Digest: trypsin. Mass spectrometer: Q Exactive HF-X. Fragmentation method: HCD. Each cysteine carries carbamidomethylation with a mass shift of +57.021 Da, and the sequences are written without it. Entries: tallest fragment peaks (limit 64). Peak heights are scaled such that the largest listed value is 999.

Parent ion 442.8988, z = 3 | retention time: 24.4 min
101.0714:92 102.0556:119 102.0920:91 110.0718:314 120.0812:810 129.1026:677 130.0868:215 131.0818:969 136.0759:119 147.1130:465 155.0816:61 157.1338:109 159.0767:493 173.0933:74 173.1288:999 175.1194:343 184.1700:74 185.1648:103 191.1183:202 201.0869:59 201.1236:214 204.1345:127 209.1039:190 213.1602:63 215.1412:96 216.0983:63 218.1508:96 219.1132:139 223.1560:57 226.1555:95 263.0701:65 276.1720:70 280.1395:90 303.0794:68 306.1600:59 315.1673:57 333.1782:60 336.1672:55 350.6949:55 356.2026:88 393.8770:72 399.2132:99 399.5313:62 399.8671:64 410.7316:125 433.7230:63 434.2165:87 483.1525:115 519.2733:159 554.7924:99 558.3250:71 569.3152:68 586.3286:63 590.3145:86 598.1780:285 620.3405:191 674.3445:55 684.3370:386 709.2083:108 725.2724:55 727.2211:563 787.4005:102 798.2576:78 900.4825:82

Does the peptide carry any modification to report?
No, none.

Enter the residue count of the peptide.
12 residues.

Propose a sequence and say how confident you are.
FAAHIDNPKEGK
Assignment confidence: 0.99

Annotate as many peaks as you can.
Imm-E: 102.0556
Imm-H: 110.0718
Imm-F: 120.0812
y1-H2O: 129.1026
y1-NH3: 130.0868
y1: 147.1130
a2: 191.1183
y2: 204.1345
b2: 219.1132
internal AAH: 280.1395
y3-H2O: 315.1673
y3: 333.1782
y11+++: 393.8770
y9++: 519.2733
y10++: 554.7924
y5: 558.3250
y11++: 590.3145
y7: 787.4005
y8: 900.4825